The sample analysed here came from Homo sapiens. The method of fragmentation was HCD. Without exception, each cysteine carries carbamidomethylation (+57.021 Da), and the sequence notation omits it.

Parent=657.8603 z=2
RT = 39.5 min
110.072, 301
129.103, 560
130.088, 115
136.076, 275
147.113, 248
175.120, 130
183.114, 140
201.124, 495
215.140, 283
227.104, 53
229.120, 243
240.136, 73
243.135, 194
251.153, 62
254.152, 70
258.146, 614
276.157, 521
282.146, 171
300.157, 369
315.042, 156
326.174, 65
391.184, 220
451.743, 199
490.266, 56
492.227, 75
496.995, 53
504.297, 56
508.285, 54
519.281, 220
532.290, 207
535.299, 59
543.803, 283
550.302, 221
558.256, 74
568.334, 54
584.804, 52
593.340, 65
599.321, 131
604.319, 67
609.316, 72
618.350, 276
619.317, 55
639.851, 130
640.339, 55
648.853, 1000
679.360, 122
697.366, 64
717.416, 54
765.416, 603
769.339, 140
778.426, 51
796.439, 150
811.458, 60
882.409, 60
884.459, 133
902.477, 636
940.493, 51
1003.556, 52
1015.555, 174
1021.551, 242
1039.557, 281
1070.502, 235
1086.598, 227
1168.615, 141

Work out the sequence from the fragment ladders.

The neutral mass is 1313.706 Da for the 2+ precursor at m/z 657.8603.

Reading from the C-terminal end, the y series starts at water plus a proton (19.018):
y1 147.113: +128.095 = K
y2 276.157: +129.044 = E
y3 391.184: +115.027 = D
y4 519.281: +128.097 = K
y5 618.350: +99.069 = V
y6 765.416: +147.066 = F
y7 902.477: +137.061 = H
y8 1015.555: +113.078 = L/I
y9 1086.598: +71.043 = A
Delta mass, final y ion to intact peptide (MH+): 228.12 = tentatively D + L/I, or E + V, order unknown

b series, N-terminal end first, starting from the mass of a proton (1.007):
b2 229.120: +228.113 = tentatively D + L/I, or E + V, or M + P, order unknown
b3 300.157: +71.037 = A
b5 550.302: +250.145 = tentatively H + L/I, order unknown
b6 697.366: +147.064 = F
b7 796.439: +99.073 = V
b9 1039.557: +243.118 = tentatively D + K, or G + W, or R + S, order unknown
b10 1168.615: +129.058 = E
Taking water and the last b ion from MH+ leaves 128.09 = K

These steps get as far as (228.113 Da)ALHFVKDEK, leaving the gaps open. Leu and Ile weigh the same, so both are written L.

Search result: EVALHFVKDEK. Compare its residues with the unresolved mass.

228.113 Da is EV, whose residues add up to 228.111.
Total: 1313.698 Da calculated, 1313.706 Da from the precursor.

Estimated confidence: 99%
Fragment assignments: 648.853 (prec-18^2+) | 902.477 (y(7)) | 258.146 (y(2)-18) | 765.416 (y(6)) | 129.103 (y(1)-18) | 276.157 (y(2)) | 201.124 (a(2)) | 300.157 (b(3)) | 110.072 (Imm-H) | 543.803 (y(9)^2+) | 1039.557 (b(9)) | 618.350 (y(5)) | 147.113 (y(1)) | 229.120 (b(2)) | 1021.551 (b(9)-18) | 1086.598 (y(9)) | 550.302 (b(5)) | 391.184 (y(3)) | 519.281 (y(4)) | 532.290 (b(5)-18) | 451.743 (y(7)^2+) | 1015.555 (y(8)) | 282.146 (b(3)-18) | 796.439 (b(7)) | 1168.615 (b(10)) | 884.459 (y(7)-18) | 679.360 (b(6)-18) | 130.088 (y(1)-17) | 593.340 (y(10)^2+) | 697.366 (b(6)) | 251.153 (int. LH) | 490.266 (int. FVKD) | 508.285 (y(8)^2+) | 584.804 (b(10)^2+) | 778.426 (b(7)-18)